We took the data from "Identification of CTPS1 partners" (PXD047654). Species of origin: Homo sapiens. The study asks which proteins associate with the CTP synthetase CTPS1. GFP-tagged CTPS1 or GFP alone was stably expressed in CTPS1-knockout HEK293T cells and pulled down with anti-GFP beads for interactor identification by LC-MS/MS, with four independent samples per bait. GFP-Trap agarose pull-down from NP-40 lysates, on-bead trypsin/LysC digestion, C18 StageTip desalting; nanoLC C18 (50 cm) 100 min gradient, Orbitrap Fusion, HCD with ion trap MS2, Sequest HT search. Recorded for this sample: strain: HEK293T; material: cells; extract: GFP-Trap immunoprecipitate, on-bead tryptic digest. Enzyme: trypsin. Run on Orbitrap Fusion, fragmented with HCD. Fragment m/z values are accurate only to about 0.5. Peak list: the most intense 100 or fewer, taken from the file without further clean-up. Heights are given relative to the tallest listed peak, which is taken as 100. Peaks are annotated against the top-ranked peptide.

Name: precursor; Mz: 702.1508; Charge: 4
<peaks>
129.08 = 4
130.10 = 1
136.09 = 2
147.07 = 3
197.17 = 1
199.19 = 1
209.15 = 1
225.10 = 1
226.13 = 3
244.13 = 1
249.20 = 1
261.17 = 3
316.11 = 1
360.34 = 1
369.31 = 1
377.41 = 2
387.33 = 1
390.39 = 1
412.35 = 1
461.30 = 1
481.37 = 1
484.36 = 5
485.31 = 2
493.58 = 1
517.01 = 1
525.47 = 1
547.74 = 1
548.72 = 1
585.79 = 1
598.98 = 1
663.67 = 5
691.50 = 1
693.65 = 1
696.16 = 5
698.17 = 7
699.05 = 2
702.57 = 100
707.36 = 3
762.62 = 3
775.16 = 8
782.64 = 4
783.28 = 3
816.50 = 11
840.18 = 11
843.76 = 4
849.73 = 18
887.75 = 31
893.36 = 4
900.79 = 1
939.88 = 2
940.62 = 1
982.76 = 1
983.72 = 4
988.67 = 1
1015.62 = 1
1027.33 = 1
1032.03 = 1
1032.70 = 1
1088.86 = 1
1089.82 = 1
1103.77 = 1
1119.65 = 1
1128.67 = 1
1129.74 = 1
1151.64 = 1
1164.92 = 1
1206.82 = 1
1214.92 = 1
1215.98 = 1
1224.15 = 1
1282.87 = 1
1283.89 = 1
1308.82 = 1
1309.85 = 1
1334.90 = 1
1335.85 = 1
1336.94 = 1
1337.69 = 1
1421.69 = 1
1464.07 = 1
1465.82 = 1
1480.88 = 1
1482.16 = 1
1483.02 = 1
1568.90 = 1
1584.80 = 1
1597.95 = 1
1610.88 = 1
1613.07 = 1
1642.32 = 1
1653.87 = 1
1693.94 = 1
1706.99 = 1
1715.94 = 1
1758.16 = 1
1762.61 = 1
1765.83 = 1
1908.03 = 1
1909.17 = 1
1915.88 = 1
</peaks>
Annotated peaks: 147.07 = y1; 261.17 = y2; 360.34 = y3; 461.30 = y4; 1027.33 = y18^2+; 775.16 = y20^3+; 484.36 = b4; 377.41 = b6^2+; 525.47 = b10^2+; 598.98 = b11^2+; 663.67 = b12^2+; 762.62 = b14^2+; 900.79 = b16^2+; 707.36 = b18^3+; 782.64 = b20^3+; 816.50 = b21^3+; 129.08 = y1-H2O; 244.13 = y2-NH3; 988.67 = y8-H2O; 1032.70 = b10-NH3; 136.09 = imm(Y); 485.31 = b4 isotope
Rank 1: IVRDIRPGAAFEPTYIYRLLTVNK (secure, 99%)
Modifications: none
Molecular formula: C130H209N35O34
Monoisotopic mass: 2804.5701 Da
Precursor mass error: +1.4 ppm
Backbone bonds with an ion: 12 of 23
Neutral mass: 2804.574 Da